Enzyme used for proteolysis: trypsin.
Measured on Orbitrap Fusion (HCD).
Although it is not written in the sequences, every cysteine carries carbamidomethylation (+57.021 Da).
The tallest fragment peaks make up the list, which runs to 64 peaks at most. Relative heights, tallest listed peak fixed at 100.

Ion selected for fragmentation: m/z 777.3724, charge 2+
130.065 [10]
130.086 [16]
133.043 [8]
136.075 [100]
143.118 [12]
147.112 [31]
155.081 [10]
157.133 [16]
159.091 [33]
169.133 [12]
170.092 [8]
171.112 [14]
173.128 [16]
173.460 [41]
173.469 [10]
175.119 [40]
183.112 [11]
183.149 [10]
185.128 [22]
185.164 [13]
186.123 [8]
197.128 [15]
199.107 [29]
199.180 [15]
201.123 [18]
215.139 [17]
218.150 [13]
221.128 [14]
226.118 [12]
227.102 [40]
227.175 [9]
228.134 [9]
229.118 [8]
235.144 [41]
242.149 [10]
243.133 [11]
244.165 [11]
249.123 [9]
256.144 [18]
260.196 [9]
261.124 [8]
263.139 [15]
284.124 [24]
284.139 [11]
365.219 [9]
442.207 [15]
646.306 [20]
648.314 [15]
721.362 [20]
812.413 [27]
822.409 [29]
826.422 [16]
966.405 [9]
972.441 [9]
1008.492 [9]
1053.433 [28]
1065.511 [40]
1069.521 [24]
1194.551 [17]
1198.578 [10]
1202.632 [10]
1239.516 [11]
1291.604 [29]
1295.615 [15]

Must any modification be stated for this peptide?
No modifications to list.

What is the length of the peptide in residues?
13 residues.

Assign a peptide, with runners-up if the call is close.
VYPEGWTGLNFDR [very strong, 99%]

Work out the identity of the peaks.
175.119,y1
721.362,y6
822.409,y7
1008.492,y8
1065.511,y9
1194.551,y10
1291.604,y11
646.306,y11++
263.139,b2
235.144,a2
284.124,internal-PEG
136.075,imm. Y
159.091,imm. W

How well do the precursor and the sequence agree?
Theoretical m/z 777.3728; mass error -0.5 ppm.